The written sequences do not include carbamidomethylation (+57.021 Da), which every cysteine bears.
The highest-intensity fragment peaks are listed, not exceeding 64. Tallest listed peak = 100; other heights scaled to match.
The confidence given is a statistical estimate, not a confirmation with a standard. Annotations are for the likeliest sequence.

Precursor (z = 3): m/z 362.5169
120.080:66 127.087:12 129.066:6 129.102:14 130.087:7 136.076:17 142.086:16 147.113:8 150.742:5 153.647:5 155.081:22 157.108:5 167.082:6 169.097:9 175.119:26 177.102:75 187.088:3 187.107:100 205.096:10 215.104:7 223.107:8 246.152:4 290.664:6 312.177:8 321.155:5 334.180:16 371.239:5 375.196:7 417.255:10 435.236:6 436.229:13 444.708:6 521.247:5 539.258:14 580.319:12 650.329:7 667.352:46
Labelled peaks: y1+ +K at 147.113 | y3+ +NR at 417.255 | y4+ +Y at 580.319 | y4++ at 290.664 | y5+ +S at 667.352 | y5++ at 334.180 | y7++ +GF at 436.229 | b2+ +DV at 215.104 | y1-H2O+ at 129.102 | y1-NH3+ at 130.087 | y5-NH3+ at 650.329 | a2+ at 187.107 | GF-CO internal at 177.102 | GF internal at 205.096 | SYNR internal at 521.247 | immonium F at 120.080 | immonium Y at 136.076
Possible peptides:
1) DVGFSYNRK, probability 99%
Modifications: none; Chemical formula: C48H72N14O15; Calculated monoisotopic mass: 1084.5302 Da; Precursor error: -1.2 ppm; Matched intensity: 70%; Cleavages seen: 5 of 8; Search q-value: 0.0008; From protein: Orotate phosphoribosyltransferase (pyrE, Q1LS40); Position in protein: 97-105; Species: Cupriavidus metallidurans; Measured neutral mass: 1084.529 Da

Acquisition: The sample comes from Cupriavidus metallidurans CH34. The sample: medium: Tris-buffered mineral salt medium with sodium gluconate. The peptides result from digestion with trypsin. Note that the data were acquired on Orbitrap Exploris 480 with HCD fragmentation.